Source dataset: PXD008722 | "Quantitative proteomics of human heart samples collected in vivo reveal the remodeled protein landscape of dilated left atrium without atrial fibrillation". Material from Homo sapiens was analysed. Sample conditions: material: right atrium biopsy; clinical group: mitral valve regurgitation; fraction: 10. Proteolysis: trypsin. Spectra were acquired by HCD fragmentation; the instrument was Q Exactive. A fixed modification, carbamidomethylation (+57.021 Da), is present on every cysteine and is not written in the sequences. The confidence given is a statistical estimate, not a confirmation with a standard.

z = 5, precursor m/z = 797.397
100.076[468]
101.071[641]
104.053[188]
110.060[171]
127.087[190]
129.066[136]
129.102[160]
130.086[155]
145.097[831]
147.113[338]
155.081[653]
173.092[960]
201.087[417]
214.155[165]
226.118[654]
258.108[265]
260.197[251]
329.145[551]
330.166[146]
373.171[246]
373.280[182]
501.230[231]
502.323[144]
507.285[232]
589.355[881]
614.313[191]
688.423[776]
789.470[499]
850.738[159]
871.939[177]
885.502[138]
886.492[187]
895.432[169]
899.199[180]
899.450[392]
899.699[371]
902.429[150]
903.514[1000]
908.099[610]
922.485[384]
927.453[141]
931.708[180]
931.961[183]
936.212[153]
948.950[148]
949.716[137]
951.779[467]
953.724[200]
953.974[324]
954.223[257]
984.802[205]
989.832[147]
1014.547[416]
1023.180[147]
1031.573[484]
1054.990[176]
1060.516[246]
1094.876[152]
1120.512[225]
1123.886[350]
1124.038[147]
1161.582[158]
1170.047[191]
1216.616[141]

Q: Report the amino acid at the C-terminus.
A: That is lysine (K).

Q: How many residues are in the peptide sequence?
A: Number of residues: 36.

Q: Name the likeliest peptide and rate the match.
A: {"ATAEQISSQTGNKVHAIQCDVRDPDMVQNTVSELIK": "99%"}

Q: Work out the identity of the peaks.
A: 101.071: imm(Q), 104.053: imm(M), 129.102: y1-H2O, 130.086: y1-NH3, 145.097: a2, 147.113: y1, 155.081: b2-H2O, 173.092: b2, 201.087: int(AE), 226.118: b3-H2O, 258.108: int(EQ), 260.197: y2, 329.145: int(AEQ), 330.166: int(SEL), 373.171: b4, 373.280: y3, 501.230: b5, 502.323: y4, 507.285: y9-H2O^2+, 589.355: y5, 614.313: b6, 688.423: y6, 789.470: y7, 885.502: y8-H2O, 886.492: y8-NH3, 903.514: y8, 908.099: b25^3+, 922.485: y16^2+, 951.779: b26^3+, 984.802: b27^3+, 1014.547: y9-NH3, 1023.180: y27^3+, 1031.573: y9, 1094.876: y29^3+, 1123.886: y30^3+, 1124.038: y19^2+, 1161.582: y31^3+

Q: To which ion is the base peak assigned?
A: The peak at m/z 903.514 is assigned to y8, which represents the last 8 residues (NTVSELIK), charge 1+.